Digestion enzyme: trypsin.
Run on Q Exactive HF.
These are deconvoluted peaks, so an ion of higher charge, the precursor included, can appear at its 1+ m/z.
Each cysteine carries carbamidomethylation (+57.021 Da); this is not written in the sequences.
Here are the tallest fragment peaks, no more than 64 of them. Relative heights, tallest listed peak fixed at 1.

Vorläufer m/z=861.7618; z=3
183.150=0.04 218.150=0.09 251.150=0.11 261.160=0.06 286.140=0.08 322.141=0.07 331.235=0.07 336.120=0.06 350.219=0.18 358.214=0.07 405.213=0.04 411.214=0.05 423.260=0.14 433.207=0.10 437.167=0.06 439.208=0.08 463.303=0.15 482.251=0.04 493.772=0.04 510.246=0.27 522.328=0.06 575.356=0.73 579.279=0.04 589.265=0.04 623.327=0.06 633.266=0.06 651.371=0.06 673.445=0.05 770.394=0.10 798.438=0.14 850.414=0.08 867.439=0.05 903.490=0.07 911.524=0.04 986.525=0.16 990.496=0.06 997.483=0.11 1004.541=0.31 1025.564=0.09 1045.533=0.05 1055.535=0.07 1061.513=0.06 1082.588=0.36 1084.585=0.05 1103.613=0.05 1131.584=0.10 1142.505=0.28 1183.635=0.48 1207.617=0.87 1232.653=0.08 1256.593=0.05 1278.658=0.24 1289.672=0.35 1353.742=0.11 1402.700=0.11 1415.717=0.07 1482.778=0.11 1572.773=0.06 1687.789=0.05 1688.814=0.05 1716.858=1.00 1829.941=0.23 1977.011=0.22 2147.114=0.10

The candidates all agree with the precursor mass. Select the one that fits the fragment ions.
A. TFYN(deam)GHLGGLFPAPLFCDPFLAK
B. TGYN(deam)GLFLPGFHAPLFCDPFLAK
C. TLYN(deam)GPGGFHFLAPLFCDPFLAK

B
Totals of matched b and y ions: 9 for A, 15 for B and 8 for C.

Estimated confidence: 0.99
Ions assigned: 218.150 [y2]; 261.160 [int(LF)]; 286.140 [int(N(deam)GL)]; 322.141 [b3]; 331.235 [y3]; 336.120 [int(GYN(deam))]; 358.214 [int(FLP)]; 433.207 [int(N(deam)GLF)]; 437.167 [b4]; 439.208 [int(PGFH)]; 510.246 [int(PGFHA)]; 575.356 [y5]; 589.265 [b6-H2O]; 633.266 [int(PLFCD)]; 850.414 [y7]; 997.483 [y8]; 1131.584 [y20++]; 1207.617 [y10]; 1278.658 [y11]; 1415.717 [y12]; 1716.858 [y15]; 1829.941 [y16]; 1977.011 [y17]; 2147.114 [y19]